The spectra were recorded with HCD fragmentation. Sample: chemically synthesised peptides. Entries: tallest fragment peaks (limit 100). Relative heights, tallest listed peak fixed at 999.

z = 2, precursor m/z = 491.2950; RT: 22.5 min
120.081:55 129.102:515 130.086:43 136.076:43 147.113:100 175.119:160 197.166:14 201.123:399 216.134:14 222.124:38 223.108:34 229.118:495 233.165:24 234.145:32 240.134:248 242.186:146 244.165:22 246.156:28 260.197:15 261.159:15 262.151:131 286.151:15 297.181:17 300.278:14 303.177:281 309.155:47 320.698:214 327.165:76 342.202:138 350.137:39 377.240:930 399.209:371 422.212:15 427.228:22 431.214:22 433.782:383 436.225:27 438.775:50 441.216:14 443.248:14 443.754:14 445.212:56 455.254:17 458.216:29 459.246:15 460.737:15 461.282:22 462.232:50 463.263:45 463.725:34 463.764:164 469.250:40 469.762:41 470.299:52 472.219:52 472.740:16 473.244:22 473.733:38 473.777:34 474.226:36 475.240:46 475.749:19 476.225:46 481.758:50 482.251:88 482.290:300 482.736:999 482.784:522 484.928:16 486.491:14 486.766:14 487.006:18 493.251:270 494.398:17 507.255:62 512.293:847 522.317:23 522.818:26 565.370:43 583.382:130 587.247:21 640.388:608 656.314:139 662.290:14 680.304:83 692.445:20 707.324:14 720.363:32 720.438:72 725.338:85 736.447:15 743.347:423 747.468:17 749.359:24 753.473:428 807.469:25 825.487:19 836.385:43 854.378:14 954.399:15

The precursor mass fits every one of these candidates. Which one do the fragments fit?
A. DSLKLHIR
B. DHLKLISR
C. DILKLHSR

C, peptide DILKLHSR. b and y ions that find a matching peak: 3 for A, 5 for B and 15 for C.

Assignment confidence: 0.99
Fragment matches: 175.119 (y1), 201.123 (a2), 229.118 (b2), 242.186 (internal LK), 262.151 (y2), 320.698 (y5^2+), 342.202 (b3), 377.240 (y6^2+), 399.209 (y3), 433.782 (y7^2+), 470.299 (b4), 482.290 (parent-18^2+), 482.784 (parent-17^2+), 512.293 (y4), 565.370 (b5-18), 583.382 (b5), 640.388 (y5), 692.445 (a6), 720.438 (b6), 736.447 (y6-17), 753.473 (y6), 807.469 (b7)